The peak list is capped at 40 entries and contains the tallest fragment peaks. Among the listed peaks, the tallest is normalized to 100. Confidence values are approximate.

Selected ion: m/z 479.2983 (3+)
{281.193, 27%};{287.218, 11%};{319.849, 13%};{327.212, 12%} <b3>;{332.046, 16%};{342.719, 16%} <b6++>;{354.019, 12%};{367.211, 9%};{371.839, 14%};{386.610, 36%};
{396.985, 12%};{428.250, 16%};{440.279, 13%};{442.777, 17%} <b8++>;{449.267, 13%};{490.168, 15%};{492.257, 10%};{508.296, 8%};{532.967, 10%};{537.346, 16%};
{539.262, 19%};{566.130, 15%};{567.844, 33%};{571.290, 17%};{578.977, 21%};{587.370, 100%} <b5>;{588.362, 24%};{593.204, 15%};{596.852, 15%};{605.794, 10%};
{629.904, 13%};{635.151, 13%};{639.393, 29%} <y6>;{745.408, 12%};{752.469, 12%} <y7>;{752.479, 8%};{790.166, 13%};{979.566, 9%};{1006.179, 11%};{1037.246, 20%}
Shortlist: {"AVRLFPLSGHLLL": "probable"}
Elemental formula: C69H114N18O15
Mass error: +1.4 ppm
Matched intensity: 26%
Bonds covered: 5 of 12
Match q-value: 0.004
Source protein: Pre-mRNA-processing factor 17 (Cdc40, Q9DC48)
Species: Mus musculus
Residues the ladder does not order: A1-R3, L4-F5, G9-L13

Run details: Organism of origin: Mus musculus. The sample: material: liver; extract: endogenous peptide extract. Prep note: protease digestion skipped. Instrument = timsTOF HT.